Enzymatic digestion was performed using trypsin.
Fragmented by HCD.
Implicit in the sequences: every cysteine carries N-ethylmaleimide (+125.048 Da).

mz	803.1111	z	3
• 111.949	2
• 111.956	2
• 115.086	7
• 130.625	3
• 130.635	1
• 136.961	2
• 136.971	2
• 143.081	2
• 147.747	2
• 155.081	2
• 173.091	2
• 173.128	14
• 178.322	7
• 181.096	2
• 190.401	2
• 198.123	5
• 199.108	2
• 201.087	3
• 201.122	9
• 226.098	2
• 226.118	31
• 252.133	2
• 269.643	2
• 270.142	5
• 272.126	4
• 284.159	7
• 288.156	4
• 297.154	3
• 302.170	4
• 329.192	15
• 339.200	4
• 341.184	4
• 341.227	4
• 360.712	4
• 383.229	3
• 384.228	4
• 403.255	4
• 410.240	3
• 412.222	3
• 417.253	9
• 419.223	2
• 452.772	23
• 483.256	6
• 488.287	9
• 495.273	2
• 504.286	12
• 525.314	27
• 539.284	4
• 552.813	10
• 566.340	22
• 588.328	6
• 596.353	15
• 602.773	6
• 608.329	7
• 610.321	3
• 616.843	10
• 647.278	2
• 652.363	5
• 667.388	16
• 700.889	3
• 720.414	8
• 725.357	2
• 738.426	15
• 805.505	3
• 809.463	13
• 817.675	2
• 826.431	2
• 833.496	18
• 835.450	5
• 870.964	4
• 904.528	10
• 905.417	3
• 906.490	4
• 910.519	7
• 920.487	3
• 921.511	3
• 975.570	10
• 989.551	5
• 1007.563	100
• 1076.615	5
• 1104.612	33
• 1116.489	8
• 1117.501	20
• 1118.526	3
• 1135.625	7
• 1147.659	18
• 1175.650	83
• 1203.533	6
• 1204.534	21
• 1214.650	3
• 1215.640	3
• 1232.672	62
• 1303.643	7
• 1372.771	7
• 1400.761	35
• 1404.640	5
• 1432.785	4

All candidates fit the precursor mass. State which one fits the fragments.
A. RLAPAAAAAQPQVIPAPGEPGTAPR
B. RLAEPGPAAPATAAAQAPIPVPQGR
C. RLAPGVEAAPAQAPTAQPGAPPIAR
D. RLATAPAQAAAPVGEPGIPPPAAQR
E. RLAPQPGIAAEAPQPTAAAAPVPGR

(E)

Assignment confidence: almost certain
What each peak is: y11 at 1007.563, b12 at 1175.650, y13 at 1232.672, b14 at 1400.761, b11 at 1104.612, internal PQ at 226.118, y5 at 525.314, b9++ at 452.772, b5 at 566.340, b8 at 833.496, a12 at 1147.659, y7 at 667.388, y6 at 596.353, y3 at 329.192, y8 at 738.426, y9 at 809.463, y11++ at 504.286, y13++ at 616.843, b9 at 904.528, b11++ at 552.813, b10 at 975.570, b10++ at 488.287, b8++ at 417.253, b7 at 720.414, y13-NH3++ at 608.329, y10 at 910.519, y12 at 1135.625, a14 at 1372.771, internal AA-CO at 115.086, internal PTAAAA at 483.256, b12++ at 588.328, y14++ at 652.363, internal PQ-CO at 198.123, y11-H2O at 989.551, b17++ at 835.450, a11 at 1076.615, internal PTA at 270.142, b3 at 341.227, internal AAE at 272.126, internal PGIAAE at 539.284, internal PTAA at 341.184, b19++ at 906.490, b7++ at 360.712, internal PGIA at 339.200, b18++ at 870.964, a8 at 805.505, internal AE at 201.087, internal LAPQ at 410.240, y13-NH3 at 1215.640, b14++ at 700.889, internal APQ at 297.154, y13-H2O at 1214.650, internal PTAAA at 412.222, y11-H2O++ at 495.273, internal PT at 199.108, internal PTA-H2O at 252.133, internal PT-H2O at 181.096, internal TA at 173.091, internal AA at 143.081, internal PG at 155.081